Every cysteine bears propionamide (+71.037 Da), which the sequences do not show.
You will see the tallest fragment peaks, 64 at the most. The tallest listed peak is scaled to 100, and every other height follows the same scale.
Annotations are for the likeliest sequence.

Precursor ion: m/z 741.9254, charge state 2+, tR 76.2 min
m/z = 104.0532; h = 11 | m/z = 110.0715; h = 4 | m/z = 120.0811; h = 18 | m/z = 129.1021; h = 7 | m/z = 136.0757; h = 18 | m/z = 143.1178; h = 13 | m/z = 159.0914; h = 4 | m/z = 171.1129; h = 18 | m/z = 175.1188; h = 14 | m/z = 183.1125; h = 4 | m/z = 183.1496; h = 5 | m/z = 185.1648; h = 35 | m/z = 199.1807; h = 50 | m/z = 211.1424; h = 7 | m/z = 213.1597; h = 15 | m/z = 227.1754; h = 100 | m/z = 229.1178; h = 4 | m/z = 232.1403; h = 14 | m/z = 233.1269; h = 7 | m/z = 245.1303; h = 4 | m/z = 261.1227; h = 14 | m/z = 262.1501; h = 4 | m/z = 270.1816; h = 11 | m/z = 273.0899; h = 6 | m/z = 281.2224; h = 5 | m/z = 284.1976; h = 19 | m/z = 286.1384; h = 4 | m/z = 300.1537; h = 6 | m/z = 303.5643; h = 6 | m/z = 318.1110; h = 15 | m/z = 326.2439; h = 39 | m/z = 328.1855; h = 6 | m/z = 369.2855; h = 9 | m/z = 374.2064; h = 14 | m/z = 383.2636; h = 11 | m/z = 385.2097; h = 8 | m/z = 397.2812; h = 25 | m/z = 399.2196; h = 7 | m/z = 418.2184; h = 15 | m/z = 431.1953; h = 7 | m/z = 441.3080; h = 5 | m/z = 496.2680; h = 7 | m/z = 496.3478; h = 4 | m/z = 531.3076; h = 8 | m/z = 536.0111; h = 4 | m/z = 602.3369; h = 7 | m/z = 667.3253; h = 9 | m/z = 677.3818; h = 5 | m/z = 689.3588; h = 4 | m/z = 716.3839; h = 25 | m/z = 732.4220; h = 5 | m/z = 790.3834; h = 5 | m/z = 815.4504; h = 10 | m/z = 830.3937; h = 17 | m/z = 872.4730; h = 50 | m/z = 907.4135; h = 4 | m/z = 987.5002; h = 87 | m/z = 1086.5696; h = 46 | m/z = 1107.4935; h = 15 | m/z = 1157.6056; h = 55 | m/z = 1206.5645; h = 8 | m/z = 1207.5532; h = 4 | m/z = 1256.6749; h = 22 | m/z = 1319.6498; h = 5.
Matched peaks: y1 +R (175.1188), y2 +G (232.1403), y3 +W (418.2184), y4 +L (531.3076), y5 +A (602.3369), y6 +N (716.3839), y7 +V (815.4504), y8 +G (872.4730), y9 +D (987.5002), y10 +V (1086.5696), y11 +A (1157.6056), y12 +V (1256.6749), b2 +LL (227.1754), b3 +V (326.2439), b4 +A (397.2812), b5 +V (496.3478), a2 (199.1807), a4 (369.2855), VA-CO internal (143.1178), VA internal (171.1129), VAV internal (270.1816), LVA internal (284.1976), AVD internal (286.1384), LVAV internal (383.2636), VAVD internal (385.2097), immonium W (159.0914)
Ranked matches:
1. LLVAVDGVNALWGR, 99%
Modifications: none
Chemical formula: C68H111N19O18
Intensity explained: 67%
Source protein: Small ribosomal subunit protein mS29 (DAP3, P82922)
Neutral mass: 1481.836 Da
Residues whose order the peaks leave open: none
Looks chimeric with: VLDAMLPYLVNYYGNPHSR (3+), giving b2 (213.1597), y2 (262.1501), b3 (328.1855), y6 (667.3253), y7 (830.3937), y9 (1107.4935), y10 (1206.5645), y11 (1319.6498)

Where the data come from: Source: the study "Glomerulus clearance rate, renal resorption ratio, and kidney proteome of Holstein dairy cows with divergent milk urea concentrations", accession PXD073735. Biological source: Bos taurus. Experimental condition: strain: German Holstein; material: kidney cortex and medulla; medium: total mixed ration, 15% crude protein. Digest: trypsin. Acquired on Q Exactive HF.